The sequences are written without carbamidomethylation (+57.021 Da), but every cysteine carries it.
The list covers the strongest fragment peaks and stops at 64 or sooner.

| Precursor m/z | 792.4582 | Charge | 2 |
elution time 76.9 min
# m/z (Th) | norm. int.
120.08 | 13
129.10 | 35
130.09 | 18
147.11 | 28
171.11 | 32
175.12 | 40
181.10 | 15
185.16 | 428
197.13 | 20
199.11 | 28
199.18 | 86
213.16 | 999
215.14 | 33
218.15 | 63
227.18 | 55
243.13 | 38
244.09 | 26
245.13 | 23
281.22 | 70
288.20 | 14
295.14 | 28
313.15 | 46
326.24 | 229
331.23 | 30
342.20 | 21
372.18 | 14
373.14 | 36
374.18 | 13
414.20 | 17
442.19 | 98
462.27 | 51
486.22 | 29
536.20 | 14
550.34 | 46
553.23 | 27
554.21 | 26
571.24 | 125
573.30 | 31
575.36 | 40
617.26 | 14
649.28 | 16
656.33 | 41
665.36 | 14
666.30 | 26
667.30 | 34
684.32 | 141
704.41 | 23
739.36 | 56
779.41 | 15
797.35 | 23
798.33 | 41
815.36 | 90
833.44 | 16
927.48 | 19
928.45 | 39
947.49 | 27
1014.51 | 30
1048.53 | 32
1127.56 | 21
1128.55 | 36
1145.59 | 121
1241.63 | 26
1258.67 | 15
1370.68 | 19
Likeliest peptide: VLIIPTNEELMIAK
Confidence in the match: 99%
Modifications: none; Chemical formula: C72H126N16O21S; Theoretical neutral mass: 1582.9004 Da; Intensity explained: 79%; Bonds covered: 12 of 13; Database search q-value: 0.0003; Protein: Acetate kinase (ackA, Q73P66); Taxon: Treponema denticola; Neutral mass: 1582.902 Da
What each peak is: 129.10 -> y1-H2O | 130.09 -> y1-NH3 | 147.11 -> y1 | 171.11 -> internal PT-CO | 181.10 -> internal PT-H2O | 185.16 -> a2 | 199.11 -> internal PT | 199.18 -> internal LI-CO | 213.16 -> b2 | 215.14 -> internal EL-CO | 218.15 -> y2 | 227.18 -> internal LI | 243.13 -> internal EL | 244.09 -> internal NE | 245.13 -> internal LM | 295.14 -> internal PTN-H2O | 313.15 -> internal PTN | 326.24 -> b3 | 331.23 -> y3 | 372.18 -> internal EEL | 373.14 -> internal NEE | 374.18 -> internal ELM | 442.19 -> internal PTNE | 462.27 -> y4 | 486.22 -> internal NEEL | 571.24 -> internal PTNEE | 573.30 -> y10²⁺ | 575.36 -> y5 | 684.32 -> internal PTNEEL | 704.41 -> y6 | 833.44 -> y7 | 947.49 -> y8 | 1048.53 -> y9 | 1128.55 -> y10-NH3 | 1145.59 -> y10 | 1258.67 -> y11

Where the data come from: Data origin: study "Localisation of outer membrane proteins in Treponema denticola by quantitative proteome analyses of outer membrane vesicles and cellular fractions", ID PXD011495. Material from Treponema denticola ATCC 35405 was analysed. Experimental condition: strain: ATCC 35405. Proteins were subjected to digestion with trypsin. Instrument and fragmentation method: Q Exactive, HCD.